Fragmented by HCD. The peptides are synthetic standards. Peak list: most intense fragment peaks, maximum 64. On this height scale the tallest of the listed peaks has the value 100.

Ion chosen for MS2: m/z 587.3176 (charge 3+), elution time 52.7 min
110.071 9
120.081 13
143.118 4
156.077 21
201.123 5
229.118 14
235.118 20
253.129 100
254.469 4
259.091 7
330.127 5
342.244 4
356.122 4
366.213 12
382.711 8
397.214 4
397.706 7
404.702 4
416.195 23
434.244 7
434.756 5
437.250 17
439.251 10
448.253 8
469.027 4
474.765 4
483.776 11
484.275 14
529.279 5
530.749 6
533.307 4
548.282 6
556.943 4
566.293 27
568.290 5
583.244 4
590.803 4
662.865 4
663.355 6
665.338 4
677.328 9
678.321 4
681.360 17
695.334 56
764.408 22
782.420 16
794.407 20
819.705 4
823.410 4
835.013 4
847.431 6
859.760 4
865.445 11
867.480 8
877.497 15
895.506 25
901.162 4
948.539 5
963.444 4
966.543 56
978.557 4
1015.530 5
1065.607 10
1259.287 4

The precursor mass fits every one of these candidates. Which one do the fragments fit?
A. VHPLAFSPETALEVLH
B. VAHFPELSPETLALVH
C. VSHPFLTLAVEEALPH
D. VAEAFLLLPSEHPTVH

VSHPFLTLAVEEALPH, candidate C. Matching the b and y ions to the spectrum gives 2 for A, 5 for B, 17 for C and 1 for D.

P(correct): 99%
Annotated peaks: 110.07 = imm. H, 120.08 = imm. F, 156.08 = y1, 201.12 = int(VE-28), 229.12 = int(VE), 235.12 = y2-18, 253.13 = y2, 259.09 = int(EE), 330.13 = int(EEA), 366.21 = y3, 382.71 = b7-18^2, 397.71 = y7^2, 437.25 = y4, 439.25 = b8-18^2, 448.25 = b8^2, 474.77 = b9-18^2, 483.78 = b9^2, 533.31 = b10^2, 548.28 = y5-18, 566.29 = y5, 568.29 = b5, 663.36 = b6-18, 677.33 = y6-18, 695.33 = y6, 764.41 = b7-18, 782.42 = b7, 794.41 = y7, 847.43 = y8-18, 865.45 = y8, 877.50 = b8-18, 895.51 = b8, 948.54 = b9-18, 966.54 = b9, 1065.61 = b10